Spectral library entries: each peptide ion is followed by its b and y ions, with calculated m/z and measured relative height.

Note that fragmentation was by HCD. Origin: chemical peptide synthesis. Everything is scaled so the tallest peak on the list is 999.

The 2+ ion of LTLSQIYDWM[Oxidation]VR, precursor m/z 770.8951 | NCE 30
1326.651 ... 110 (y10)
1213.567 ... 450 (y9)
1126.535 ... 230 (y8)
998.476 ... 559 (y7)
934.488 ... 370 (b8)
885.392 ... 999 (y6)
722.329 ... 280 (y5)
656.398 ... 20 (b6)
607.302 ... 370 (y4)
543.314 ... 260 (b5)
443.200 ... 10 (y6 2+)
421.223 ... 90 (y3)
415.255 ... 70 (b4)
328.223 ... 60 (b3)
274.187 ... 70 (y2)
215.139 ... 340 (b2)
175.119 ... 110 (y1)

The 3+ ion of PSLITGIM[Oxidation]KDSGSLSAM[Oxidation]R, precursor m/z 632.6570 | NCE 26
1067.515 ... 28 (y10)
939.420 ... 111 (y9)
899.956 ... 500 (y17 2+)
856.440 ... 444 (y16 2+)
829.449 ... 55 (b8)
799.897 ... 527 (y15 2+)
743.355 ... 999 (y14 2+)
737.361 ... 111 (y7)
692.832 ... 389 (y13 2+)
682.413 ... 55 (b7)
680.340 ... 55 (y6)
664.321 ... 55 (y12 2+)
607.779 ... 111 (y11 2+)
593.308 ... 83 (y5)
580.305 ... 55 (b11 2+)
569.329 ... 28 (b6)
536.789 ... 111 (b10 2+)
534.261 ... 83 (y10 2+)
512.308 ... 83 (b5)
480.223 ... 194 (y4)
411.260 ... 222 (b4)
393.191 ... 55 (y3)
298.176 ... 416 (b3)
185.092 ... 278 (b2)
175.119 ... 28 (y1)

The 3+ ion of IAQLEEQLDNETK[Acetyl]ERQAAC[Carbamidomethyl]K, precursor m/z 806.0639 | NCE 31
1376.659 ... 80 (y11)
1152.050 ... 280 (y19 2+)
1133.573 ... 190 (y9)
1116.532 ... 210 (y18 2+)
1052.502 ... 999 (y17 2+)
995.960 ... 999 (y16 2+)
931.439 ... 579 (y15 2+)
866.918 ... 460 (y14 2+)
862.420 ... 100 (y7)
812.415 ... 70 (b7)
802.888 ... 480 (y13 2+)
746.346 ... 490 (y12 2+)
733.377 ... 90 (y6)
688.833 ... 370 (y11 2+)
378.181 ... 80 (y3)
313.187 ... 629 (b3)
307.143 ... 240 (y2)
185.128 ... 180 (b2)
147.113 ... 100 (y1)

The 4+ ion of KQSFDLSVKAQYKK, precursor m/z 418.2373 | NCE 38
951.562 ... 62 (y8)
765.462 ... 687 (y6)
637.367 ... 999 (y5)
606.288 ... 874 (b5)
566.330 ... 187 (y4)
491.261 ... 562 (b4)
476.285 ... 500 (y8 2+)
438.271 ... 375 (y3)
432.769 ... 187 (y7 2+)
383.235 ... 687 (y6 2+)
345.194 ... 125 (b9 3+)
344.193 ... 562 (b3)
275.208 ... 500 (y2)
257.161 ... 562 (b2)
147.113 ... 937 (y1)